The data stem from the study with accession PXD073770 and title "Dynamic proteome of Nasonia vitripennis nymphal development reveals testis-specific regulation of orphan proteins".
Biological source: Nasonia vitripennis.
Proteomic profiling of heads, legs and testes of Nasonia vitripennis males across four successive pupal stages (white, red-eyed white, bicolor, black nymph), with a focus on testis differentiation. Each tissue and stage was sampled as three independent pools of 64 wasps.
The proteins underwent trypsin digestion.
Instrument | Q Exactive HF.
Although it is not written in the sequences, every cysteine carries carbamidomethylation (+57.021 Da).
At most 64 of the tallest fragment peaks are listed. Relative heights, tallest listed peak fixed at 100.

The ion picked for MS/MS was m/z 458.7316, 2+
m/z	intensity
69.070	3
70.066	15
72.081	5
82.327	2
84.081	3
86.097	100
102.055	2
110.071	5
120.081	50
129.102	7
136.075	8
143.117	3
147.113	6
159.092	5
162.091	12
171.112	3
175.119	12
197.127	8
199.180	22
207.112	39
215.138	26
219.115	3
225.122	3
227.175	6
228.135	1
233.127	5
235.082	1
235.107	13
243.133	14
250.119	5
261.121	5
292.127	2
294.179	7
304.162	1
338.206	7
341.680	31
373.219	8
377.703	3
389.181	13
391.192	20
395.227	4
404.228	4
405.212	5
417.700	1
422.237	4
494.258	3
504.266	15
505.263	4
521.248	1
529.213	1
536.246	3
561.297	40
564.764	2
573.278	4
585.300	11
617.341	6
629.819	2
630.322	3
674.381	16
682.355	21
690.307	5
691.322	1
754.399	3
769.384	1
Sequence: FSPYQFK
Conf.: 0.99
Not ruled out: n/a
PTMs: none; Theoretical neutral mass: 915.4491 Da; Share of listed intensity explained: 37%; Bond coverage: 6 of 6; Residues whose order the peaks leave open: none
Interpreted peaks:
ion	m/z
y1	147.113
y2	294.179
y3	422.237
y4	585.300
y5	682.355
y5^2+	341.680
y6	769.384
b2	235.107
y1-H2O	129.102
y3-H2O	404.228
y3-NH3	405.212
a2	207.112
a3	304.162
int. PYQ	389.181
int. PYQF	536.246
immonium P	70.066
immonium K-NH3	84.081
immonium F	120.081
immonium Y	136.075